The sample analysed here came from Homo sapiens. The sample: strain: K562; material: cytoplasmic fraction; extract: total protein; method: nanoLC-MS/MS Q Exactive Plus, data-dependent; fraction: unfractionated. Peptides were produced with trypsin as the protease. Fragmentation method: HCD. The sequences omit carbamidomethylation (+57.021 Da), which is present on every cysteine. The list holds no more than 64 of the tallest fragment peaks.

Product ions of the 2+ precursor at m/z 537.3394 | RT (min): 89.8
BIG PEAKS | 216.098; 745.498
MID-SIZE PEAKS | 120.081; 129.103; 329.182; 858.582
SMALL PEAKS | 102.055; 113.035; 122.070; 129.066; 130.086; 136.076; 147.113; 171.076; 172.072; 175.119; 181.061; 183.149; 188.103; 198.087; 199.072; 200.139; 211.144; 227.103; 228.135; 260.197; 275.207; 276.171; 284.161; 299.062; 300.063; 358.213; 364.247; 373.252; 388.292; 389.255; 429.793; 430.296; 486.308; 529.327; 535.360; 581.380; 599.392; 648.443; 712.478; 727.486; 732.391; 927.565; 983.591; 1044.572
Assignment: TNLPIFKLK
Confidence: near certain
Other candidates: none
Molecular formula: C52H88N12O12
Calculated monoisotopic mass: 1072.6645 Da
Matched intensity: 87%
Bond coverage: 7 of 8
Measured neutral mass: 1072.664 Da
Residues the ladder does not order: T1-N2
Assigned peaks: 147.113 y1 +K; 260.197 y2 +L; 388.292 y3 +K; 535.360 y4 +F; 648.443 y5 +I; 745.498 y6 +P; 373.252 y6^2; 858.582 y7 +L; 429.793 y7^2; 216.098 b2 +TN; 329.182 b3 +L; 927.565 b8; 129.103 y1-18; 130.086 y1-17; 198.087 b2-18; 199.072 b2-17; 188.103 a2; 183.149 internal-LP-28; 200.139 internal-NL-28; 211.144 internal-LP; 228.135 internal-NL; 276.171 internal-FK; 358.213 internal-PIF; 389.255 internal-IFK; 486.308 internal-PIFK; 599.392 internal-PIFKL; 120.081 immonium F